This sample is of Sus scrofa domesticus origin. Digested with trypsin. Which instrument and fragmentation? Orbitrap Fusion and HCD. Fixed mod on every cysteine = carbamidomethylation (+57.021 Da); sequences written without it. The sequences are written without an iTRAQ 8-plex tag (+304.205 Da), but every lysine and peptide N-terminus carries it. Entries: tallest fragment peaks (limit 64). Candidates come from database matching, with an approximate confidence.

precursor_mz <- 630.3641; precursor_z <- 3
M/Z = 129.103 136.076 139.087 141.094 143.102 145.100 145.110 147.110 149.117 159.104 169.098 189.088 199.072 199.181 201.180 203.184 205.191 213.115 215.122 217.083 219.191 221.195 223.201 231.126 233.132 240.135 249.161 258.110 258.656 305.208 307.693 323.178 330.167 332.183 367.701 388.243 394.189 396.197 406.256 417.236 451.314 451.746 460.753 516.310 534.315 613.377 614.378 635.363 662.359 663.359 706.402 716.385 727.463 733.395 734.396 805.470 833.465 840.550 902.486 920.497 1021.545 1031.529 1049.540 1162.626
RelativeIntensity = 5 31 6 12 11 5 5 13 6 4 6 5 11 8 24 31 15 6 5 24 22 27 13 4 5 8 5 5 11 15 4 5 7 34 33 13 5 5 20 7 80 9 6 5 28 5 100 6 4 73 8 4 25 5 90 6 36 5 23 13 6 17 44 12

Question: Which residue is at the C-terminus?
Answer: Lysine, K.

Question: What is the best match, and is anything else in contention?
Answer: TQEAVSELIYK
Confidence: secure, 99%

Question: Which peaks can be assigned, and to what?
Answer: 136.08 = imm. Y, 189.09 = int. SE-CO, 199.07 = int. SE-H2O, 217.08 = int. SE, 258.11 = int. QE, 307.69 = y2++, 330.17 = int. SEL, 406.26 = b1+, 451.31 = y1+, 516.31 = b2-H2O+, 534.32 = b2+, 614.38 = y2+, 635.36 = a3+, 663.36 = b3+, 706.40 = a4+, 716.39 = b4-H2O+, 727.46 = y3+, 734.40 = b4+, 805.47 = a5+, 833.47 = b5+, 840.55 = y4+, 902.49 = b6-H2O+, 920.50 = b6+, 1021.55 = a7+, 1031.53 = b7-H2O+, 1049.54 = b7+, 1162.63 = b8+

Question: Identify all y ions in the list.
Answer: y1, y2, y3 and y4.

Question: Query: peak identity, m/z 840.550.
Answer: Assignment for m/z 840.550: y4+, i.e. the last 4 residues (LIYK), charge 1+.